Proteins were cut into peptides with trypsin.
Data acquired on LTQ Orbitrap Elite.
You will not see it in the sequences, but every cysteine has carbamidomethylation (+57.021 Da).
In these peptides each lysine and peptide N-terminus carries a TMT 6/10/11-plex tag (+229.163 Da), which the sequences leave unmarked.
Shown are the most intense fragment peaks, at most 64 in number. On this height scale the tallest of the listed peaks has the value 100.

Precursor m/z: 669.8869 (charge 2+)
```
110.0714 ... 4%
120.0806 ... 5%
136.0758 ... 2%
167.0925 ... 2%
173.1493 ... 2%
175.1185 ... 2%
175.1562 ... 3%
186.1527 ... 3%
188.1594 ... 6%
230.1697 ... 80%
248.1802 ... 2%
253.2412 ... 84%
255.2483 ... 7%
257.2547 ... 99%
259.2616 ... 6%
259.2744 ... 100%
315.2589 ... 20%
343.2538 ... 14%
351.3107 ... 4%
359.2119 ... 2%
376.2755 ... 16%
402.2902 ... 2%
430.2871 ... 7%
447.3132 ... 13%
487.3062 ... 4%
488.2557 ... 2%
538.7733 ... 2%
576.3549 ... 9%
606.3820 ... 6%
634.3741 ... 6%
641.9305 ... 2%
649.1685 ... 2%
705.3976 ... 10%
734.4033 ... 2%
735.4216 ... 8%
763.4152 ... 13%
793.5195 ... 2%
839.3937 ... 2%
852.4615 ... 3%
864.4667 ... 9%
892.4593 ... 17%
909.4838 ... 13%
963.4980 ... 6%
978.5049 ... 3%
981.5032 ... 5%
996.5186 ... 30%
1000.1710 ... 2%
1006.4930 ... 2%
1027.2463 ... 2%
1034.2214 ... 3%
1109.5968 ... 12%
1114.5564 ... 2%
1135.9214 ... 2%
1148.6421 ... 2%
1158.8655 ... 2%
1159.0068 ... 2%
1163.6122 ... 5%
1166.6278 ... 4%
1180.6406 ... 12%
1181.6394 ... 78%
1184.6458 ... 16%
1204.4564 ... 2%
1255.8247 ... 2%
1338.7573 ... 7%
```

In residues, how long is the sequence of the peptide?
The peptide is 8 residues long.

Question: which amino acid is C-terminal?
K = lysine.

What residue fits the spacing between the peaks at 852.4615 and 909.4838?
The difference is 57.0223, which corresponds to glycine (G), residue mass 57.0215.

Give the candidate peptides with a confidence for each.
ISGFEEAK (confidence 0.99)

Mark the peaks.
120.0806 = immonium F | 230.1697 = cleaved tag | 315.2589 = a1 | 343.2538 = b1 | 376.2755 = y1 | 402.2902 = a2 | 430.2871 = b2 | 447.3132 = y2 | 487.3062 = b3 | 576.3549 = y3 | 606.3820 = a4 | 634.3741 = b4 | 705.3976 = y4 | 735.4216 = a5 | 763.4152 = b5 | 852.4615 = y5 | 864.4667 = a6 | 892.4593 = b6 | 909.4838 = y6 | 963.4980 = b7 | 978.5049 = y7-H2O | 996.5186 = y7 | 1338.7573 = parent

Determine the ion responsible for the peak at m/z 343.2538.
Ion b1 is the peak at m/z 343.2538: the first residue (I), charge 1+.

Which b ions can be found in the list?
b1, b2, b3, b4, b5, b6 and b7.